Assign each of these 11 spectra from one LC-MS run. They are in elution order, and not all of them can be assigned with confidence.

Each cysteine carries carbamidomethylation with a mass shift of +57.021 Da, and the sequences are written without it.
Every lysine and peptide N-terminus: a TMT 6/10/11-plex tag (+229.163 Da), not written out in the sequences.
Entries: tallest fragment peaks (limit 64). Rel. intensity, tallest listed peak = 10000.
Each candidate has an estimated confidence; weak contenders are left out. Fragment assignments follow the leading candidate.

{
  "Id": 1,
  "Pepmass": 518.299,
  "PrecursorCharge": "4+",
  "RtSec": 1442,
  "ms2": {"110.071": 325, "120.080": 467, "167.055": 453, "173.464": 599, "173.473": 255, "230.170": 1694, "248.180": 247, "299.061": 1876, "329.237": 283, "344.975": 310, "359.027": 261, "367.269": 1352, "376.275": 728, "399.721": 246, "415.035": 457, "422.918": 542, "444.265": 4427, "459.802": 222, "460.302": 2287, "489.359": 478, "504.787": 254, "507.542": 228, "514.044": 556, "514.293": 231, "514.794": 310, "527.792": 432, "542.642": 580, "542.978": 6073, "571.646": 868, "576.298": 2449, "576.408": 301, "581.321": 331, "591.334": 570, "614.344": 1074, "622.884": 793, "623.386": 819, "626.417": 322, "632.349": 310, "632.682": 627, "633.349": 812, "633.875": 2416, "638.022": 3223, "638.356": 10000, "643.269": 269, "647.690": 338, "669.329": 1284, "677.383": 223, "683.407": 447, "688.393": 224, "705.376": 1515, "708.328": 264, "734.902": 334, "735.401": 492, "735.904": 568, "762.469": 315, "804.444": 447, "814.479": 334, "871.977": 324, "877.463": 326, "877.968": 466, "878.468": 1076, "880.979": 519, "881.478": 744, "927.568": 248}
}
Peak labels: 376.275 = y1+, 367.269 = y2++, 460.302 = y4++, 633.875 = y7++, 422.918 = y7+++, 683.407 = y8++, 542.978 = y10+++, 581.321 = y11+++, 329.237 = b1+, 444.265 = b2+, 591.334 = b3+, 705.376 = b4+, 804.444 = b5+, 677.383 = a4+, 514.044 = prec-NH3++++, 120.080 = F immonium, 230.170 = whole tag, 514.293 = prec-NH3++++ M+1
Top hit: VDFNVPLDADKK plus a sodium ion in place of a proton (+21.982 Da), site not determined
Est. probability: 0.90
Species: Chaetomium thermophilum; Precursor neutral mass: 2069.167 Da

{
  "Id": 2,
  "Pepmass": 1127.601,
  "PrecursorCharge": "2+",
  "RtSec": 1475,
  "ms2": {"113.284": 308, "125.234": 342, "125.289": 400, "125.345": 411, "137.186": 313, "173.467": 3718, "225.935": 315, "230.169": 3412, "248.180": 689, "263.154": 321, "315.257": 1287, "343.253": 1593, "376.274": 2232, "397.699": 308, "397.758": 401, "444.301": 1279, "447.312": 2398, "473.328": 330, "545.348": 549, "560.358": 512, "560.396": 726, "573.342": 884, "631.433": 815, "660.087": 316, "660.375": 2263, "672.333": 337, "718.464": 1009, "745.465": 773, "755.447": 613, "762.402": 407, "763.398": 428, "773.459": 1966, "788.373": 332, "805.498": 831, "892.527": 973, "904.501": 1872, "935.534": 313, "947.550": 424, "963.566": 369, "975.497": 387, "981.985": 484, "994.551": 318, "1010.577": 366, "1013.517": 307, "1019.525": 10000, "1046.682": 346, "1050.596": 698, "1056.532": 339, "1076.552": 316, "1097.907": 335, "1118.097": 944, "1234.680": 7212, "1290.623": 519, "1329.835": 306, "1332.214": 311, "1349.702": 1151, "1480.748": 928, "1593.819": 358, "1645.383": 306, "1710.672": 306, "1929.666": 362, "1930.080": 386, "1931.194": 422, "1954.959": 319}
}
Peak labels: 376.274 = y1+, 447.312 = y2+, 560.396 = y3+, 631.433 = y4+, 718.464 = y5+, 805.498 = y6+, 892.527 = y7+, 963.566 = y8+, 1050.596 = y9+, 1234.680 = y11+, 1349.702 = y12+, 1480.748 = y13+, 1593.819 = y14+, 343.253 = b1+, 444.301 = b2+, 573.342 = b3+, 660.375 = b4+, 773.459 = b5+, 904.501 = b6+, 1019.525 = b7+, 755.447 = b5-H2O+, 315.257 = a1+, 545.348 = a3+, 745.465 = a5+, 1118.097 = prec-H2O++, 230.169 = whole tag
Top hit: ITESIMDPSSASSSAIAK as its M+1 isotope
Est. probability: 0.99
Species: Chaetomium thermophilum; Precursor neutral mass: 2253.187 Da (M+1 peak); Order not shown by the fragments: P8-S9

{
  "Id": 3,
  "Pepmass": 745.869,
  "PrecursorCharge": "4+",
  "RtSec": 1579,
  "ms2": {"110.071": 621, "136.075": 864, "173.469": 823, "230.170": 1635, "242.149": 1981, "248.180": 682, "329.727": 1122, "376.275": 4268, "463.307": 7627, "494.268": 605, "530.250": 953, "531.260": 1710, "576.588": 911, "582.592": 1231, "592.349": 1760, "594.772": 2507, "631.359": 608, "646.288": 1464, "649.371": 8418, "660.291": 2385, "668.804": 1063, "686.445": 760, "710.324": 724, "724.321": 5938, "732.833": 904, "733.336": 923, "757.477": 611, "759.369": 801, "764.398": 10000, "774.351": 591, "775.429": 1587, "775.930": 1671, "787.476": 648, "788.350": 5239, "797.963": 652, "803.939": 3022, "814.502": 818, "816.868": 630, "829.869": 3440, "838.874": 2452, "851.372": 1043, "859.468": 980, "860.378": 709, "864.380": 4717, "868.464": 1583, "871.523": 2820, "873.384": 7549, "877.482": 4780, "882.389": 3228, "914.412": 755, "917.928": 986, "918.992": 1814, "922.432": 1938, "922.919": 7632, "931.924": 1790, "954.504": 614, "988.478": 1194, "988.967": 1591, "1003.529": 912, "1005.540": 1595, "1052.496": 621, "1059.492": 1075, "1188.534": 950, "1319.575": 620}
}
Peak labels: 376.275 = y1+, 463.307 = y2+, 592.349 = y3+, 649.371 = y4+, 764.398 = y5+, 877.482 = y6+, 1005.540 = y7+, 531.260 = b3+, 646.288 = b4+, 759.369 = b5+, 922.432 = b6+, 1059.492 = b7+, 530.250 = b7++, 1188.534 = b8+, 594.772 = b8++, 1319.575 = b9+, 660.291 = b9++, 724.321 = b10++, 788.350 = b11++, 838.874 = b12++, 882.389 = b13++, 931.924 = b14++, 1052.496 = b16++, 631.359 = y4-H2O+, 859.468 = y6-H2O+, 494.268 = y7-H2O++, 829.869 = b12-H2O++, 873.384 = b13-H2O++, 922.919 = b14-H2O++, 242.149 = int(IQ), 110.071 = H immonium, 136.075 = Y immonium, 230.170 = whole tag
Top hit: EGN(deam)DLYHEMQQTSVIQLDGESK
Est. probability: 0.95
Species: Chaetomium thermophilum; Precursor neutral mass: 2979.447 Da; Order not shown by the fragments: E1-N3

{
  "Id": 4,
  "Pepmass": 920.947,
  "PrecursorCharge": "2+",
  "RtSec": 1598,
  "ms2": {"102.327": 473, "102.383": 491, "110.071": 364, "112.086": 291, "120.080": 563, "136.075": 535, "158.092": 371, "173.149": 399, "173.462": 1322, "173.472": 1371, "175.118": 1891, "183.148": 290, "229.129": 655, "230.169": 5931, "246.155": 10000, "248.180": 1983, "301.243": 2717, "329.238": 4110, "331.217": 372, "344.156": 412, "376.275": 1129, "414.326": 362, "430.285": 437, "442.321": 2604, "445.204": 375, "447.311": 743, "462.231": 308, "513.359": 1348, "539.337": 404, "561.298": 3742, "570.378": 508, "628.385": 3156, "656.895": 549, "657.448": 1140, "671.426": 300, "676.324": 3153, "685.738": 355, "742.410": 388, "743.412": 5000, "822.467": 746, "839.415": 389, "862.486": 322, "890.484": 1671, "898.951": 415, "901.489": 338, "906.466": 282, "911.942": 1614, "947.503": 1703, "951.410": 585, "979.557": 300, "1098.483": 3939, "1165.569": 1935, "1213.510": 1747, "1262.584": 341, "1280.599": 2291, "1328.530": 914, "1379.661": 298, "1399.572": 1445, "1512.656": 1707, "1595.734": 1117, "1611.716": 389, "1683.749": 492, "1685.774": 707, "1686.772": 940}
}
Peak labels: 175.118 = y1+, 246.155 = y2+, 462.231 = y4+, 561.298 = y5+, 676.324 = y6+, 951.410 = y8+, 1098.483 = y9+, 1213.510 = y10+, 1328.530 = y11+, 1399.572 = y12+, 1512.656 = y13+, 329.238 = b1+, 442.321 = b2+, 513.359 = b3+, 628.385 = b4+, 743.412 = b5+, 890.484 = b6+, 947.503 = b7+, 1165.569 = b8+, 1280.599 = b9+, 1379.661 = b10+, 1595.734 = b12+, 158.092 = y1-NH3+, 229.129 = y2-NH3+, 344.156 = y3-NH3+, 445.204 = y4-NH3+, 1262.584 = b9-H2O+, 301.243 = a1+, 414.326 = a2+, 862.486 = a6+, 911.942 = prec-H2O++, 112.086 = R-NH3 immonium, 120.080 = F immonium, 230.169 = whole tag
Top hit: VLADDFGW(diox)DVTDAR
Est. probability: 0.90
Species: Chaetomium thermophilum; Precursor neutral mass: 1839.879 Da; Order not shown by the fragments: T11-D12

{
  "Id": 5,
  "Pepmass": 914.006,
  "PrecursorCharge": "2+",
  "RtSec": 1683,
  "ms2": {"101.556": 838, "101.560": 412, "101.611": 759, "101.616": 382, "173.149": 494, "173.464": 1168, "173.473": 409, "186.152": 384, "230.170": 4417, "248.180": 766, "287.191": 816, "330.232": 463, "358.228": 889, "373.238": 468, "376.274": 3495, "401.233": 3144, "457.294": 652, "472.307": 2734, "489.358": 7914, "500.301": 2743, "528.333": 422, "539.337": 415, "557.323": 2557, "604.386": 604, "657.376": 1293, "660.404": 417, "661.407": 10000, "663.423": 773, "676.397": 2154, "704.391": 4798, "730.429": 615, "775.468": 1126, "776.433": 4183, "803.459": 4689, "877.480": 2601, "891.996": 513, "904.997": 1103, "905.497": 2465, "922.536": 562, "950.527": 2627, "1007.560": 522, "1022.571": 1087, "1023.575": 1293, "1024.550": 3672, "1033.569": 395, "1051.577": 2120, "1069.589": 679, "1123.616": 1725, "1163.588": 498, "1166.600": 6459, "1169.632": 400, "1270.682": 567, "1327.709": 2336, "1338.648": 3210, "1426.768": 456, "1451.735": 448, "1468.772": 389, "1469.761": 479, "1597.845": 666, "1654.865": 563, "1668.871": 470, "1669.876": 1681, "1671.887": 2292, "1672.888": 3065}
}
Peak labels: 376.274 = y1+, 489.358 = y2+, 604.386 = y3+, 661.407 = y4+, 776.433 = y5+, 877.480 = y6+, 1024.550 = y7+, 1123.616 = y8+, 1270.682 = y9+, 1327.709 = y10+, 1426.768 = y11+, 287.191 = b1+, 401.233 = b2+, 500.301 = b3+, 557.323 = b4+, 704.391 = b5+, 803.459 = b6+, 950.527 = b7+, 1051.577 = b8+, 1166.600 = b9+, 1338.648 = b11+, 1451.735 = b12+, 1033.569 = b8-H2O+, 373.238 = a2+, 472.307 = a3+, 676.397 = a5+, 775.468 = a6+, 922.536 = a7+, 1023.575 = a8+, 904.997 = prec-H2O++, 905.497 = prec-NH3++, 230.170 = whole tag
Top hit: GNVGFVFTN(deam)GDLK
Est. probability: 0.99
Species: Chaetomium thermophilum; Precursor neutral mass: 1825.997 Da; Order not shown by the fragments: none

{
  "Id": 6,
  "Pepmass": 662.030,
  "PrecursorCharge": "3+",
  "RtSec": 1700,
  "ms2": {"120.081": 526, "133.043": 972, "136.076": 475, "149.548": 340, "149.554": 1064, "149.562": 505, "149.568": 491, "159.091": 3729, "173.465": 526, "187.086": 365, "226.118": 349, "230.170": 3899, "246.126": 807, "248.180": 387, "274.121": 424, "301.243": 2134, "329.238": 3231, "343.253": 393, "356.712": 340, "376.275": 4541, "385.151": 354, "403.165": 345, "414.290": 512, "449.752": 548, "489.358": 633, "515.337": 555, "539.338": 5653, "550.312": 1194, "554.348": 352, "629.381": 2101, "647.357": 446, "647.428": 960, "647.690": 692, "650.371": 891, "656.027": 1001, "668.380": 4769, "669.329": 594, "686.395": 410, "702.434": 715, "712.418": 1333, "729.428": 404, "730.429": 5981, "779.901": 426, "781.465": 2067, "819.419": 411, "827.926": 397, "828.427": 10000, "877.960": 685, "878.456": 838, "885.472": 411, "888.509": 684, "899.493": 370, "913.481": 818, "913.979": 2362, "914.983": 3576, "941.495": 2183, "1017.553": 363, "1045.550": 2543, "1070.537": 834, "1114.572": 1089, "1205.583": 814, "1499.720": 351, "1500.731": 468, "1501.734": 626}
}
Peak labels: 376.275 = y1+, 489.358 = y2+, 647.428 = y4+, 899.493 = y6+, 550.312 = y8++, 779.901 = y12++, 828.427 = y13++, 329.238 = b1+, 554.348 = b3+, 885.472 = b6+, 819.419 = y13-H2O++, 301.243 = a1+, 656.027 = prec-H2O+++, 230.170 = whole tag
Top hit: VPQMAESITEGTLK and a sodium ion in place of a proton (+21.982 Da), position not fixed by the fragments
Est. probability: 0.90
Species: Chaetomium thermophilum; Precursor neutral mass: 1983.068 Da

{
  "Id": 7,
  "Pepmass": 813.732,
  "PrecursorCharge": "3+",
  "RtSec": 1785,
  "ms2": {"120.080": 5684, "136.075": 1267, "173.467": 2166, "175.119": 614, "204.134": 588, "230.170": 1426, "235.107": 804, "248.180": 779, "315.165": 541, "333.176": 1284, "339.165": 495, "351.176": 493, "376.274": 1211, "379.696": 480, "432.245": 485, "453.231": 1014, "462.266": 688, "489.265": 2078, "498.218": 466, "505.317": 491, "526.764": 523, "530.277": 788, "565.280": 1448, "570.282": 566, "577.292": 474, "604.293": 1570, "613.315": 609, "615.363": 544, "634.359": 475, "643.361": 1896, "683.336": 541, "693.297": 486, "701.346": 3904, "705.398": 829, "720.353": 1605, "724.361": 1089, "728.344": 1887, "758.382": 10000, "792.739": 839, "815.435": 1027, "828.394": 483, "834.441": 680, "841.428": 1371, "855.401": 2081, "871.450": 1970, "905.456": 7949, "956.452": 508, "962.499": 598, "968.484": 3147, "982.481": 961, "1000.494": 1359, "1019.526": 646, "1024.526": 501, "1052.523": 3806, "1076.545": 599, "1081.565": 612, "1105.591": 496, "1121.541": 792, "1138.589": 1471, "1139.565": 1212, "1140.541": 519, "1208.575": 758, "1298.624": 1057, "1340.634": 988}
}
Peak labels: 175.119 = y1+, 462.266 = y4+, 577.292 = y5+, 724.361 = y6+, 855.401 = y7+, 968.484 = y8+, 1081.565 = y9+, 1138.589 = y10+, 1298.624 = y11+, 565.280 = b3+, 728.344 = b4+, 841.428 = b5+, 1140.541 = b8+, 120.080 = F immonium, 136.075 = Y immonium, 230.170 = whole tag
Top hit: DGYYINGQCGIIMFDVTSR as its M+1 isotope
Est. probability: 0.65
Also possible: DGYYIN(deam)GQCGIIMFDVTSR, probability 0.20
A deamidated peptide is hard to tell from a heavier isotope of the unmodified one.
Species: Chaetomium thermophilum; Precursor neutral mass: 2438.174 Da (M+1 peak)

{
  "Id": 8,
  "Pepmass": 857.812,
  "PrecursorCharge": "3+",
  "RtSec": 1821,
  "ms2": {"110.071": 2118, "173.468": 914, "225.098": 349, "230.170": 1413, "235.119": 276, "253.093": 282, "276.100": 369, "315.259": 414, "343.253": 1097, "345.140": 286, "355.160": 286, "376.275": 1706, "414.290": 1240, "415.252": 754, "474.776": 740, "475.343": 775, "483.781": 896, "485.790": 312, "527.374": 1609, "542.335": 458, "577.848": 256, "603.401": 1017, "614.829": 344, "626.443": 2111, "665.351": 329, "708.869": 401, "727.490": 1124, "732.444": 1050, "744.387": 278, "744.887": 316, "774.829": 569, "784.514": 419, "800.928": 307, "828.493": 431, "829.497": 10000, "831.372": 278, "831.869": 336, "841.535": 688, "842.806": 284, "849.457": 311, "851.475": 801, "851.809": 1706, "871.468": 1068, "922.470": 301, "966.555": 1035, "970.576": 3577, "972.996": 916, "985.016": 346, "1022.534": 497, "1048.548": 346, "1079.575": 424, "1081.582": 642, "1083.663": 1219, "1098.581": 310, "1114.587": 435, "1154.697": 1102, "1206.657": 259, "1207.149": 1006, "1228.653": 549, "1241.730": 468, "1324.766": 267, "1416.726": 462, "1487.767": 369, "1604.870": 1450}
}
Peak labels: 376.275 = y1+, 475.343 = y2+, 603.401 = y3+, 732.444 = y4+, 829.497 = y5+, 415.252 = y5++, 966.555 = y6+, 483.781 = y6++, 1081.582 = y7+, 1228.653 = y8+, 614.829 = y8++, 665.351 = y9++, 1416.726 = y10+, 708.869 = y10++, 1487.767 = y11+, 744.387 = y11++, 800.928 = y12++, 922.470 = y15++, 972.996 = y16++, 1022.534 = y17++, 1114.587 = y19++, 343.253 = b1+, 414.290 = b2+, 527.374 = b3+, 626.443 = b4+, 727.490 = b5+, 784.514 = b6+, 841.535 = b7+, 970.576 = b8+, 1083.663 = b9+, 1154.697 = b10+, 1241.730 = b11+, 1604.870 = b14+, 871.468 = b15++, 1048.548 = b18++, 474.776 = y6-H2O++, 1324.766 = b12-H2O+, 315.259 = a1+, 851.475 = prec-H2O+++, 851.809 = prec-NH3+++, 225.098 = int(DH-CO), 235.119 = int(HP), 253.093 = int(DH), 345.140 = int(TGGE), 355.160 = int(PEQ), 110.071 = H immonium, 230.170 = whole tag, 744.887 = y11++ M+1
Top hit: LALVTGGEIASTFDHPEQVK as its M+1 isotope
Est. probability: 0.99
Species: Chaetomium thermophilum; Precursor neutral mass: 2570.414 Da (M+1 peak); Order not shown by the fragments: none

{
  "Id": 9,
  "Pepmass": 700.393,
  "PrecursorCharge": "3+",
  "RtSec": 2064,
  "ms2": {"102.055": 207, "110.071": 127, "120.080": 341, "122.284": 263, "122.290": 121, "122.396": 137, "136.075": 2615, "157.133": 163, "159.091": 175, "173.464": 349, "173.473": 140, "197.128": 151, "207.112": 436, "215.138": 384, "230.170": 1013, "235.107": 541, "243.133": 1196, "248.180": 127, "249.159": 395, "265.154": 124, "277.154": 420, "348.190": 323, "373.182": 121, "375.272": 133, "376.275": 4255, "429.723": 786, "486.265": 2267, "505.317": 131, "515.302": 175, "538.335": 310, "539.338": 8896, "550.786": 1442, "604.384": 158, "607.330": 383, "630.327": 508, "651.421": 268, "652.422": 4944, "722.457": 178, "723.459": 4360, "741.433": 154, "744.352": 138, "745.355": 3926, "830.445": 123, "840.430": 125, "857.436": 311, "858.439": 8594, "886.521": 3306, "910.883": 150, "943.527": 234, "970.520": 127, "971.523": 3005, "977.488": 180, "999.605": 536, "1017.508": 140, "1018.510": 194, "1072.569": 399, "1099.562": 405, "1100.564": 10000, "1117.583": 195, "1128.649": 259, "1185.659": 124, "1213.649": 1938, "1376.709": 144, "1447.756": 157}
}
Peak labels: 376.275 = y1+, 539.338 = y2+, 652.422 = y3+, 723.459 = y4+, 886.521 = y5+, 999.605 = y6+, 1128.649 = y7+, 515.302 = b3+, 630.327 = b4+, 745.355 = b5+, 858.439 = b6+, 971.523 = b7+, 1100.564 = b8+, 1213.649 = b9+, 1376.709 = b10+, 1447.756 = b11+, 840.430 = b6-H2O+, 830.445 = a6+, 943.527 = a7+, 1072.569 = a8+, 1185.659 = a9+, 207.112 = int(YA-CO), 215.138 = int(LE-CO), 235.107 = int(YA), 243.133 = int(LE), 249.159 = int(IY-CO), 277.154 = int(IY), 348.190 = int(IYA), 102.055 = E immonium, 136.075 = Y immonium, 230.170 = whole tag
Top hit: PSTDDLLEIYALYK
Est. probability: 0.99
Species: Chaetomium thermophilum; Precursor neutral mass: 2098.157 Da; Order not shown by the fragments: P1-T3

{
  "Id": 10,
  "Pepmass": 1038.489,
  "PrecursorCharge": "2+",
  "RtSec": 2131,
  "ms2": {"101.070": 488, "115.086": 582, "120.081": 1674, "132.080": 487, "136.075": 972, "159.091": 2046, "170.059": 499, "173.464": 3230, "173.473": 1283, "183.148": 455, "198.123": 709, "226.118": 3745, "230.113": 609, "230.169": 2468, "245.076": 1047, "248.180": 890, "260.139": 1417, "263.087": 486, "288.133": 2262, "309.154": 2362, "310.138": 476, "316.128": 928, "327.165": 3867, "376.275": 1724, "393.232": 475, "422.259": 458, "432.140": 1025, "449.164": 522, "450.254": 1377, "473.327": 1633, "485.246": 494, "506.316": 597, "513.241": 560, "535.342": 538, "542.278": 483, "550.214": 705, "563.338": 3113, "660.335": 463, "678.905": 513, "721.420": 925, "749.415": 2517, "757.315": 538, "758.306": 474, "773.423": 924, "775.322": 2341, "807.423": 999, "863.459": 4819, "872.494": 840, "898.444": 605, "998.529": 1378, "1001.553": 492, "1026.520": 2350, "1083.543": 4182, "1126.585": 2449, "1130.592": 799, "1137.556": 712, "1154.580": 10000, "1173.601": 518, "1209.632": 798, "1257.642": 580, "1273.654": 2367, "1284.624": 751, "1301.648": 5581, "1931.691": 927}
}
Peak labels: 263.087 = y2+, 449.164 = y3+, 550.214 = y4+, 775.322 = y6+, 450.254 = b2+, 563.338 = b3+, 749.415 = b4+, 863.459 = b5+, 1026.520 = b6+, 1083.543 = b7+, 1154.580 = b8+, 1301.648 = b9+, 245.076 = y2-H2O+, 757.315 = y6-H2O+, 1137.556 = b8-NH3+, 1284.624 = b9-NH3+, 422.259 = a2+, 535.342 = a3+, 721.420 = a4+, 998.529 = a6+, 1126.585 = a8+, 1273.654 = a9+, 198.123 = int(PQ-CO), 226.118 = int(PQ), 230.113 = int(QT), 260.139 = int(TW-CO), 288.133 = int(TW), 309.154 = int(PQT-H2O), 316.128 = int(WE), 327.165 = int(PQT), 513.241 = int(PQTW), 101.070 = Q immonium, 120.081 = F immonium, 136.075 = Y immonium, 159.091 = W immonium, 230.169 = whole tag
Top hit: GYLWNYGAFPQTWED
Est. probability: 0.98
Species: Chaetomium thermophilum; Precursor neutral mass: 2074.963 Da; Order not shown by the fragments: G1-Y2, P10-Q11, E14-D15

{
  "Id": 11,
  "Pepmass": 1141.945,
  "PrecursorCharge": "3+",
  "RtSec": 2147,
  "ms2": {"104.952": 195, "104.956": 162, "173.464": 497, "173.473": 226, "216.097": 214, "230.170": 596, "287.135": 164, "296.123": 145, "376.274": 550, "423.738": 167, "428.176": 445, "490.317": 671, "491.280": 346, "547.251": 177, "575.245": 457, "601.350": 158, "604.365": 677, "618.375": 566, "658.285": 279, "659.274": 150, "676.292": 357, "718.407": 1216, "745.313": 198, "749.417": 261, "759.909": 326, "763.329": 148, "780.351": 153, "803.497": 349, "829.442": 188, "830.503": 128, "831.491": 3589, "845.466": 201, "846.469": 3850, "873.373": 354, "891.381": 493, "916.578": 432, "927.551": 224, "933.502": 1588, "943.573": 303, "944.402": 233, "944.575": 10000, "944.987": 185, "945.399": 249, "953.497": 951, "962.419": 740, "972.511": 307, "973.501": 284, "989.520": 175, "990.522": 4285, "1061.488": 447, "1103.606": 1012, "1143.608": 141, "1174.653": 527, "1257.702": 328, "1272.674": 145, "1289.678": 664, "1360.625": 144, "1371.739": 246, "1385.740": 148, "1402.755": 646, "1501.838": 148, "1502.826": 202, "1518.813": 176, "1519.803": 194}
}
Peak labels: 376.274 = y1+, 490.317 = y2+, 618.375 = y3+, 749.417 = y4+, 846.469 = y5+, 423.738 = y5++, 933.502 = y6+, 990.522 = y7+, 1103.606 = y8+, 1174.653 = y9+, 1289.678 = y10+, 1402.755 = y11+, 491.280 = b2+, 604.365 = b3+, 718.407 = b4+, 831.491 = b5+, 944.575 = b6+, 601.350 = y3-NH3+, 829.442 = y5-NH3+, 972.511 = y7-H2O+, 973.501 = y7-NH3+, 927.551 = b6-NH3+, 803.497 = a5+, 916.578 = a6+, 216.097 = int(SQ), 287.135 = int(SQA), 230.170 = whole tag
Top hit: NFINLIP(ox)SENFTSQAVLDALGSPMQNK as its M+1 isotope
Est. probability: 0.90
Species: Chaetomium thermophilum; Precursor neutral mass: 3422.813 Da (M+1 peak); Order not shown by the fragments: N1-F2, P7-V16

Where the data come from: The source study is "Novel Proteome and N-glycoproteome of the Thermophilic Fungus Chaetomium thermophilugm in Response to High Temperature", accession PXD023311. The biological material was derived from Thermochaetoides thermophila. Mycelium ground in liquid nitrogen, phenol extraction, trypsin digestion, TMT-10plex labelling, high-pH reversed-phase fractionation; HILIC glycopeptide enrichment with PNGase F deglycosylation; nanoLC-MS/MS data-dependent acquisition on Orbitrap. The sample: strain: CGMCC 3.17990; material: mycelium; medium: CCM medium; time: 3 days growth; temperature: 30, 50 and 55 °C mixed in one TMT set; fraction: 4. Peptides were produced with trypsin as the protease. Peptides were fragmented with HCD and the spectra were recorded on Q Exactive Plus.